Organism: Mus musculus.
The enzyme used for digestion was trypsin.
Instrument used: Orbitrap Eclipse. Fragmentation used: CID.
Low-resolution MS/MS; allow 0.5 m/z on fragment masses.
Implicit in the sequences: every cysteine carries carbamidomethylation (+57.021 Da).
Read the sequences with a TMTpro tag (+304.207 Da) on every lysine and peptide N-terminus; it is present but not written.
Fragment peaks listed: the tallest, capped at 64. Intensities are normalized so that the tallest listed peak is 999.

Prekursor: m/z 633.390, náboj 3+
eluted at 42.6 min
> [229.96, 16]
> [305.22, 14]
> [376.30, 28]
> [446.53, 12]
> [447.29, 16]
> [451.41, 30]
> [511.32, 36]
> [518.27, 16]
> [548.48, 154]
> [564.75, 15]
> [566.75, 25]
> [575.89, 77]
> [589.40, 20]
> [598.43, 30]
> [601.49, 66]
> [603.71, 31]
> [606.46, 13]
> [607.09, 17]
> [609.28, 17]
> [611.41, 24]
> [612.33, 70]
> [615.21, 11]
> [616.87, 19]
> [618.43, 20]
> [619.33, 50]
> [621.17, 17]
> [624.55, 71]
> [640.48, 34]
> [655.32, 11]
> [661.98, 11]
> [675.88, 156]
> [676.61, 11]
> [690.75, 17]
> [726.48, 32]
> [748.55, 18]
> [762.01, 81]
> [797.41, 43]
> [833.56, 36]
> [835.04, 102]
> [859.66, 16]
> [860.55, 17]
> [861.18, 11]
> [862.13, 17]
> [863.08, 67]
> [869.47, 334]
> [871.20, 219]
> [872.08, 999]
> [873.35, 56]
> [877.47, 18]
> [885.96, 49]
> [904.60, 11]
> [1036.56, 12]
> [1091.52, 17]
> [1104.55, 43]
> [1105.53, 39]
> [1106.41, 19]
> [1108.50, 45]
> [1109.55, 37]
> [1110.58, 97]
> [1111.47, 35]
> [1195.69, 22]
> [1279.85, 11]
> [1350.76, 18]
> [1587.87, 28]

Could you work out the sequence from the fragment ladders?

At charge 3+, a precursor m/z of 633.390 gives a neutral mass of 1897.148 Da.

y series, reading in from the C-terminus, initial value water plus a proton (19.018):
y1 451.41: +432.39 = K(+304.21)
y2 548.48: +97.07 = P
y3 619.33: +70.85 = A
y5 877.47: +258.14 = a gap consistent with E + E
Subtracting the last y ion from MH+: 1020.69 = a gap, left open

The b-ion series, read from the N-terminus, with a start of 1.007 (one proton):
b1 376.30: +375.29 = A with the terminal +304.21
b 589.40: +213.10 = a gap consistent with G + R, or N + V
b 1350.76: +761.36 = a gap, left open
MH+ less water exceeds the last b ion by 529.38, corresponding to a gap consistent with K(+304.21) + P

From b 589.40, y 877.47 and the neutral mass: 432.29 = K(+304.21)

That gives A<213.10>K<258.14>APK; these steps do not settle the rest.

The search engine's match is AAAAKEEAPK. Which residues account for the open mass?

213.10: AAA, 213.111 by calculation
258.14: EE, 258.085 by calculation
Whole peptide: calculated 1897.145 Da, measured 1897.148.

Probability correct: 0.99
Interpreted peaks: 376.30 b1; 451.41 y1; 511.32 b5 2+; 548.48 y2; 575.89 b6 2+; 589.40 b4; 601.49 y3-H2O; 619.33 y3; 640.48 b7 2+; 675.88 b8 2+; 726.48 y8 2+; 762.01 y9 2+; 877.47 y5; 1350.76 b8